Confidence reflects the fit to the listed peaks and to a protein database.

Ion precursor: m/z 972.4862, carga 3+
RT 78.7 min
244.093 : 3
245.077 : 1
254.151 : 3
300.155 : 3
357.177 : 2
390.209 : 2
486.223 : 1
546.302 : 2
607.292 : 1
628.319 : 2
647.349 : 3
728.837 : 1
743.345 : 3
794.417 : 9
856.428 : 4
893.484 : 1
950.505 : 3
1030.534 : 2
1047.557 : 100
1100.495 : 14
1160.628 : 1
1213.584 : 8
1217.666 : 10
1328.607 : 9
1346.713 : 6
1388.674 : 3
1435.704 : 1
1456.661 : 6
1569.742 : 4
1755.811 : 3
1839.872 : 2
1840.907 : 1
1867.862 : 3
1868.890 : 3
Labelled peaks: 390.21 -> y3, 546.30 -> y5, 647.35 -> y6, 794.42 -> y7, 893.48 -> y8, 950.51 -> y9, 1047.56 -> y10, 1160.63 -> y11, 1217.67 -> y12, 1346.71 -> y13, 1030.53 -> y19²⁺, 628.32 -> b5, 743.35 -> b6, 856.43 -> b7, 486.22 -> b8²⁺, 1100.50 -> b9, 1213.58 -> b10, 607.29 -> b10²⁺, 1328.61 -> b11, 1456.66 -> b12, 728.84 -> b12²⁺, 1569.74 -> b13, 1755.81 -> b15, 1868.89 -> b16, 1840.91 -> a16, 244.09 -> QD internal, 245.08 -> DE internal, 254.15 -> PGV internal, 300.16 -> LEG internal, 357.18 -> QDL internal
Best hit: RTQNQDLDEIDQLEGIPGVFTGVTNR
Estimated confidence: 99%
Competing matches: none in contention
Mods: none
Chemical formula: C123H199N37O45
Monoisotopic mass: 2914.4421 Da
Error: -1.8 ppm
Explained intensity: 96%
Cleavages seen: 18 of 25
Source protein: TFIID subunit TAF5 NTD2 domain-containing protein (SMACR_04450, A0A8S8ZYJ8)
Location: 253-278
Species: Sordaria macrospora
Measured neutral mass: 2914.437 Da
Stretches of unproven order: R1-Q5, G22-V23, T24-R26

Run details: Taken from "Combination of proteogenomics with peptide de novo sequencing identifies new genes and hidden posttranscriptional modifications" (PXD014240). Sample origin: Sordaria macrospora. The sample: strain: R19027 (wild type); genotype: wild type; genome: PRJNA391581; material: mycelium; time: 7 days; medium: BMM liquid medium; method: trypsin digestion, pH 8. The sample was digested using trypsin.